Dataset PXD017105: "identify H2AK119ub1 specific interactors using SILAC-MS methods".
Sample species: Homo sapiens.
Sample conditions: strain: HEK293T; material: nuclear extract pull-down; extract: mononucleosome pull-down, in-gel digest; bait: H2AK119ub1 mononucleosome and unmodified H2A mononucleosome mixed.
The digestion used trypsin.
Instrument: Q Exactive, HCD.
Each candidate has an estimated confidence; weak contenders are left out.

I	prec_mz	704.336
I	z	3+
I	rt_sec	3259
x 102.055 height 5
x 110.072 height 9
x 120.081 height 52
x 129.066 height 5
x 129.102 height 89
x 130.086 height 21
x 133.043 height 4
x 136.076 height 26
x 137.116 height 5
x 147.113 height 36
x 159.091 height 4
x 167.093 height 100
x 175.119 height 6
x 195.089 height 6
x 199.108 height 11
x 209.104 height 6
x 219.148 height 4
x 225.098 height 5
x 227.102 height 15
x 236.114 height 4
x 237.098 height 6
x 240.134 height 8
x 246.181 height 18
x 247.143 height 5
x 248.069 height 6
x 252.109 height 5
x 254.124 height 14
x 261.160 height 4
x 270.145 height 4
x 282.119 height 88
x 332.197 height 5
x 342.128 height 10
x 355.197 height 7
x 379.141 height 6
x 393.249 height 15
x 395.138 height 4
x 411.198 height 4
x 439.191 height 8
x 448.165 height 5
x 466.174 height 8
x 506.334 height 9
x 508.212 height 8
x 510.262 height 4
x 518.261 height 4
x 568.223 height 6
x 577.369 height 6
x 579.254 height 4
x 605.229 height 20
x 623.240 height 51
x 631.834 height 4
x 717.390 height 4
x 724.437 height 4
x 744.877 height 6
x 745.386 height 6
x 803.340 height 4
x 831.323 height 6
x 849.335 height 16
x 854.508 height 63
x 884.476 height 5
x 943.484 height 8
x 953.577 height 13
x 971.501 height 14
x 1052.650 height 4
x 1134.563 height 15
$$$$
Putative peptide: (cam)-HSPEDPEKYSC(cam)FALFVK (confidence 50%); else H(cam)SPEDPEKYSC(cam)FALFVK (confidence 40%)
Source protein: DNA-dependent protein kinase catalytic subunit (PRKDC, P78527)
Neutral mass: 2109.986 Da
Annotation (first sequence):
mz,ion
147.11,y1
246.18,y2
393.25,y3
506.33,y4
577.37,y5
724.44,y6
884.48,y7
971.50,y8
1134.56,y9
631.83,y10++
744.88,y12++
195.09,b1
282.12,b2
508.21,b4
623.24,b5
849.34,b7
803.34,b13++
129.10,y1-H2O
130.09,y1-NH3
605.23,b5-H2O
831.32,b7-H2O
167.09,a1
254.12,a2
199.11,int. PE-CO
219.15,int. FV-CO
227.10,int. PE
247.14,int. FV
248.07,int. SC(cam)
261.16,int. LF
332.20,int. FAL
342.13,int. PED
355.20,int. PEK
379.14,int. C(cam)FA
395.14,int. SC(cam)F
466.17,int. SC(cam)FA
518.26,int. PEKY
568.22,int. PEDPE
102.06,immonium E
110.07,immonium H
120.08,immonium F
133.04,immonium C(cam)
136.08,immonium Y